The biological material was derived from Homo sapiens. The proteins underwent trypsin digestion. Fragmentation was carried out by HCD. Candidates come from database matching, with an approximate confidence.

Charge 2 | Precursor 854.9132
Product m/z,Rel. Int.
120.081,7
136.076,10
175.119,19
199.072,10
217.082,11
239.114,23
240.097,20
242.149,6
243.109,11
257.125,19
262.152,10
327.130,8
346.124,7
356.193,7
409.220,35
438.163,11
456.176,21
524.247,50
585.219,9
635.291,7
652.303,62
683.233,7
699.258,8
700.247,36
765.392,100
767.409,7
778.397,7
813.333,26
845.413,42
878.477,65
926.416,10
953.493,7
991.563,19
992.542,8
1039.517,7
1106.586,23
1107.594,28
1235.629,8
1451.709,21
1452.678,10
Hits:
1. QQSEEDLLLQDFSR with an M+1 precursor, probability 0.90
Formula: C72H114N20O28; Explained intensity: 88%; Bonds covered: 11 of 13; Organism: Homo sapiens; Residues whose order the peaks leave open: S3-E4
What each peak is:
y6	765.392
y7	878.477
y5	652.303
y4	524.247
p-H2O++	845.413
b6-NH3	700.247
y3	409.220
y9 isotope	1107.594
b7-NH3	813.333
b2-H2O	239.114
y9	1106.586
y12	1451.709
b4-NH3	456.176
b2-NH3	240.097
y8	991.563
b2	257.125
y1	175.119
int(SE)	217.082
y2	262.152
b8-NH3	926.416
int(SE-H2O)	199.072
b5-NH3	585.219
b3-NH3	327.130
b6-H2O	699.258
y10	1235.629
immonium F	120.081
int(SEE)	346.124
int(LQ)	242.149